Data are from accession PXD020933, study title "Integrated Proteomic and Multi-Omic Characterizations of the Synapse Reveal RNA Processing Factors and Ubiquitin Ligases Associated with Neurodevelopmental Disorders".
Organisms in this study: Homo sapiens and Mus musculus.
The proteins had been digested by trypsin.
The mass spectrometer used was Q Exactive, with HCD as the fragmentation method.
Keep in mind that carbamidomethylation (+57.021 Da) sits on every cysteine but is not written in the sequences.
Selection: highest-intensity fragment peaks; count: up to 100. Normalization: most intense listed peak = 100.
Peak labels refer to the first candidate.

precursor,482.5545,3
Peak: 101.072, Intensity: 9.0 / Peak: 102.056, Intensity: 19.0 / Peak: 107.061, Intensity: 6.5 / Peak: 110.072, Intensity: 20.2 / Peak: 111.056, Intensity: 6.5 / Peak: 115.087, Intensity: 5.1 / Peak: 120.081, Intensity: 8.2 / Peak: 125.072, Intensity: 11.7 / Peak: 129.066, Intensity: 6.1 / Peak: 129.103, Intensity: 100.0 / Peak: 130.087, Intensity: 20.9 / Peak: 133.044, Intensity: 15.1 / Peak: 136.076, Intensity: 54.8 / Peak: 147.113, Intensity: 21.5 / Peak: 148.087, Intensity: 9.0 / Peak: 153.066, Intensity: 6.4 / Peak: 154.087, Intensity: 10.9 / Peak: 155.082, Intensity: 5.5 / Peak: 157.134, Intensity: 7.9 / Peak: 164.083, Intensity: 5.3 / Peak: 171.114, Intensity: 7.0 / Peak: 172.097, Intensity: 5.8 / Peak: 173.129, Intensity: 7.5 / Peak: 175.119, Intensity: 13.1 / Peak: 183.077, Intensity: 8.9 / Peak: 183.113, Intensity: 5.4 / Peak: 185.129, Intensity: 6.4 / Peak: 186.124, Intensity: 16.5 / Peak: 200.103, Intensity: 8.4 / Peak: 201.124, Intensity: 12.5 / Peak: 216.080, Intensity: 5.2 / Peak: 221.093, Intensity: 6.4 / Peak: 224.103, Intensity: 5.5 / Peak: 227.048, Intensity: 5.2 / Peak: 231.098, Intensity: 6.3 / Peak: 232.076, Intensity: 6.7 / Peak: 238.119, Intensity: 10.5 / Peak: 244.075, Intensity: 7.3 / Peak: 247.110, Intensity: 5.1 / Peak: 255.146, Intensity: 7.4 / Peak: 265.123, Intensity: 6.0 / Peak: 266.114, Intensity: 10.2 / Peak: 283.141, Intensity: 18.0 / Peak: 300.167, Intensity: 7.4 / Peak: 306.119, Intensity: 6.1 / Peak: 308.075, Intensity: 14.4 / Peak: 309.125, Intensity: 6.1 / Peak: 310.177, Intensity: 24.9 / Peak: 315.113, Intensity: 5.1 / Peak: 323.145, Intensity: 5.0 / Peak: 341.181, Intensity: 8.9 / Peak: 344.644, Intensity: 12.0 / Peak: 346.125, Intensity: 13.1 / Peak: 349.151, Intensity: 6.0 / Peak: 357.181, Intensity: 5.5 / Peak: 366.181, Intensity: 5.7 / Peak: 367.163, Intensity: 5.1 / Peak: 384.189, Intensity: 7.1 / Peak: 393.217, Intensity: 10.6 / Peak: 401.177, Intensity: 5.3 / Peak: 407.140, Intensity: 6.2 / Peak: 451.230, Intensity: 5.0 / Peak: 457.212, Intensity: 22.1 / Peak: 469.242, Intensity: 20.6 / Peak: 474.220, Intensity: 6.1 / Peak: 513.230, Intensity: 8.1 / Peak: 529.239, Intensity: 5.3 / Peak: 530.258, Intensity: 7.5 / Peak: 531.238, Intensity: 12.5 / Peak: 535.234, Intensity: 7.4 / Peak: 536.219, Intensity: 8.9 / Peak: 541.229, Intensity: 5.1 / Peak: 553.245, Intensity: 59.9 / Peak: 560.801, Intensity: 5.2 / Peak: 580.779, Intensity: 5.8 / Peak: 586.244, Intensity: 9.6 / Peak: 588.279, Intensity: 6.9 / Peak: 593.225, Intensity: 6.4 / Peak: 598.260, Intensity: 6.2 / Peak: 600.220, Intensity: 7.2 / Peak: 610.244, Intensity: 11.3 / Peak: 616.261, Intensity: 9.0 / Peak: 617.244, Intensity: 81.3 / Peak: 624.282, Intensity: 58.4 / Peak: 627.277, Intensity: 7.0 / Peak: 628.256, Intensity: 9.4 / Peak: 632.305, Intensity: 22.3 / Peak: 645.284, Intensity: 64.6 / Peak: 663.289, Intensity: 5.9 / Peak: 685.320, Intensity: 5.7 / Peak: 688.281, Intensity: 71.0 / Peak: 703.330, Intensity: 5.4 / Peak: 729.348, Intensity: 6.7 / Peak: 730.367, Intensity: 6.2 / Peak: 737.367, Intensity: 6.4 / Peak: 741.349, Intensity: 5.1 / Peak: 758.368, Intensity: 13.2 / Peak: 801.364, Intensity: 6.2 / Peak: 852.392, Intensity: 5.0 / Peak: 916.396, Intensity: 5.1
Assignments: 102.056 -> immonium E; 129.103 -> y1-H2O; 130.087 -> y1-NH3; 133.044 -> immonium C(cam); 136.076 -> immonium Y; 147.113 -> y1; 283.141 -> b3-NH3; 300.167 -> b3; 309.125 -> y4²⁺; 310.177 -> y2; 323.145 -> b6²⁺; 344.644 -> y5²⁺; 346.125 -> int TED; 384.189 -> b4-NH3; 393.217 -> y3-CH4SO; 457.212 -> y3; 474.220 -> int KTED; 513.230 -> b5-NH3; 530.258 -> b5; 553.245 -> y4-CH4SO; 600.220 -> y4-NH3; 617.244 -> y4; 624.282 -> y5-CH4SO; 627.277 -> b6-H2O; 628.256 -> b6-NH3; 645.284 -> b6; 688.281 -> y5; 737.367 -> y6-CH4SO; 741.349 -> b7-NH3; 758.368 -> b7; 801.364 -> y6; 852.392 -> y7-CH4SO; 916.396 -> y7
Call: NGKTEDLACM[+15.9949]YK
Posterior probability: 0.99
Next best: none close
Error: +6.2 ppm
Backbone bonds with an ion: 8 of 11
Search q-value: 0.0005
Neutral mass: 1444.642 Da
Order not shown by the fragments: N1-K3, T4-E5